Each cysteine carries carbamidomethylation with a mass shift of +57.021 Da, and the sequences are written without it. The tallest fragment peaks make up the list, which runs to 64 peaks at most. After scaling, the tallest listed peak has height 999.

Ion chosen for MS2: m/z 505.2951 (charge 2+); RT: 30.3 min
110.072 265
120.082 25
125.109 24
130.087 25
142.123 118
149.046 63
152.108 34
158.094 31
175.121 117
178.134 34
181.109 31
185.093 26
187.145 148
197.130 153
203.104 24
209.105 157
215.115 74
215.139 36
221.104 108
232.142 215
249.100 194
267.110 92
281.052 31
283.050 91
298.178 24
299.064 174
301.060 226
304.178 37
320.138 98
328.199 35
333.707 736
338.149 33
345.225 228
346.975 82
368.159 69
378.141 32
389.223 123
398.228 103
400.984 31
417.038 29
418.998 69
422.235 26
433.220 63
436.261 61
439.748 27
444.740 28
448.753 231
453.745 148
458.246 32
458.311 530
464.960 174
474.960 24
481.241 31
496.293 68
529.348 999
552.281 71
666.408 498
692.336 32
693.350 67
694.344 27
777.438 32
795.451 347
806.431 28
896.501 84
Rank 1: LTEHALLGR (very high)
Modified residues: none
Theoretical neutral mass: 1008.5716 Da
Mass error: +4.0 ppm
Intensity explained: 74%
Bonds covered: 8 of 8
Protein: Zinc finger protein 324A (ZNF324, O75467)
Protein's organism: Homo sapiens
Order not fixed by the main ion series: none
Interpreted peaks: 529.35 [y5] | 333.71 [y6++] | 458.31 [y4] | 666.41 [y6] | 795.45 [y7] | 110.07 [H immonium] | 448.75 [y8++] | 345.23 [y3] | 232.14 [y2] | 249.10 [int. EH-H2O] | 209.11 [int. HA] | 197.13 [b2-H2O] | 187.15 [a2] | 389.22 [y7-H2O++] | 175.12 [y1] | 398.23 [y7++] | 320.14 [int. EHA-H2O] | 267.11 [int. EH] | 896.50 [y8] | 215.12 [y2-NH3] | 552.28 [b5] | 368.16 [int. TEH] | 496.29 [precursor-H2O++] | 215.14 [b2] | 328.20 [y3-NH3] | 338.15 [int. EHA] | 777.44 [y7-H2O] | 181.11 [int. HA-CO] | 158.09 [y1-NH3] | 481.24 [b4] | 439.75 [y8-H2O++]

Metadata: Biological source: Homo sapiens. Frag. method: HCD.